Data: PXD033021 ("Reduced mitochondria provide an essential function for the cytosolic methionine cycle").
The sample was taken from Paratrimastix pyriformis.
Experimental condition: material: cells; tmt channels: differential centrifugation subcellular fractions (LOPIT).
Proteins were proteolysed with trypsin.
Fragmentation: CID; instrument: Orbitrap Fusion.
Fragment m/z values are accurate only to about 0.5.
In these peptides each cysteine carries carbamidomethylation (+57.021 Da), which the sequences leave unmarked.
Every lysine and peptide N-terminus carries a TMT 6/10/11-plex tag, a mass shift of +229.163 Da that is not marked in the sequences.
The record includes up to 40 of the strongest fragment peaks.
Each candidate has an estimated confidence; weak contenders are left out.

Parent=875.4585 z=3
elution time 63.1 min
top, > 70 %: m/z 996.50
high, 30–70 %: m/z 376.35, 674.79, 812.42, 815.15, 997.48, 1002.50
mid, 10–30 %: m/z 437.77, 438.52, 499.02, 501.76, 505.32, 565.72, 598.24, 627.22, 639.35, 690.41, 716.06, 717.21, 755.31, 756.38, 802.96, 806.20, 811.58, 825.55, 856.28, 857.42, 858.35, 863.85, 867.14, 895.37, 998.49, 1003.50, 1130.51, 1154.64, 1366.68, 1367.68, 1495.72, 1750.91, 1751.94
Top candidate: SPPSPEATPTTAQQQPSGQEK, secure
PTMs: only the fixed ones
Theoretical neutral mass: 2623.3495 Da
Precursor error: +1.6 ppm
Intensity explained: 60%
Backbone bonds with an ion: 12 of 20
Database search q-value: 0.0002
Source protein: Uncharacterized protein (PAPYR_7506, A0ABQ8UGW5)
Residues: 163-183
Protein's organism: Paratrimastix pyriformis
Measured neutral mass: 2623.354 Da
Order not shown by the fragments: P2-S4, P5-A7, P9-T10, T11-A12, P16-S17, G18-Q19
Interpreted peaks:
376.35,y1
437.77,y6++
501.76,y7++
505.32,y2
565.72,y8++
598.24,b4
639.35,b11-H2O++
674.79,b12-H2O++
690.41,y4
716.06,y11++
802.96,b14-H2O++
815.15,y13++
867.14,b15-H2O++
895.37,b7
996.50,b8 or b18++
1002.50,y7
1003.50,y7 isotope
1130.51,y8
1154.64,y20++
1366.68,b12
1367.68,b12 isotope
1750.91,b15
1751.94,b15 isotope